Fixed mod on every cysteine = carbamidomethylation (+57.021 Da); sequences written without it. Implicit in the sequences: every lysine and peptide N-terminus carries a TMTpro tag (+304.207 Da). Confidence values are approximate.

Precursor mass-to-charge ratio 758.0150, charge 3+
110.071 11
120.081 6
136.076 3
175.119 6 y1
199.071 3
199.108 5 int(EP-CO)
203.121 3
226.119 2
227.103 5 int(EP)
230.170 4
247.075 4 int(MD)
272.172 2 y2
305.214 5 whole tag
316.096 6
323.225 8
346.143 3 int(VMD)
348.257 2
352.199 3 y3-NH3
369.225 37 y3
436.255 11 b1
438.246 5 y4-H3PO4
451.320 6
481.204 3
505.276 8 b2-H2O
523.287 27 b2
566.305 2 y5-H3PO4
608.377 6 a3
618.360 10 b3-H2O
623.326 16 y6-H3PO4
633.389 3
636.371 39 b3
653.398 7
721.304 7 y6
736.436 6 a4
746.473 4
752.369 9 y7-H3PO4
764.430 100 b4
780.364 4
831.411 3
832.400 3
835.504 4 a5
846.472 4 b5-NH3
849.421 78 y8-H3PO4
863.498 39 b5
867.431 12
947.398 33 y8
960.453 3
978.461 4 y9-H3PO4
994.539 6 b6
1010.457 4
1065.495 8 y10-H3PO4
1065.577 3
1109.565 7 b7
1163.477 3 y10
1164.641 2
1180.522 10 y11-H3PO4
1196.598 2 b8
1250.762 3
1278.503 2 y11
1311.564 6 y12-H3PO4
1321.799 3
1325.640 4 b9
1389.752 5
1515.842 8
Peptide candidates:
* MSLQVMDSEPEGQS[Phospho]PPR (prob. 0.99)
Elemental formula: C85[13C]7H152N23[15N]2O35PS2; Mass error: -0.2 ppm; Intensity explained: 81%; Bonds covered: 13 of 16; Source protein: Phospholipid phosphatase-related protein type 4 (Plppr4, Q7TMB7); Measured neutral mass: 2271.023 Da; Order taken from the database: P10-E11, G12-S14

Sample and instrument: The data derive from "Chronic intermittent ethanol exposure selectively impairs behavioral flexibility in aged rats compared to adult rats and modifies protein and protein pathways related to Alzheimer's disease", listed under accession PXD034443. Species: Rattus norvegicus. Recorded for this sample: material: hippocampus; time: aged (70 weeks old at start); tmt mix: ethanol gavage and water gavage rats; fraction: 16. Digestion was done with trypsin. The measurements were made on Q Exactive HF.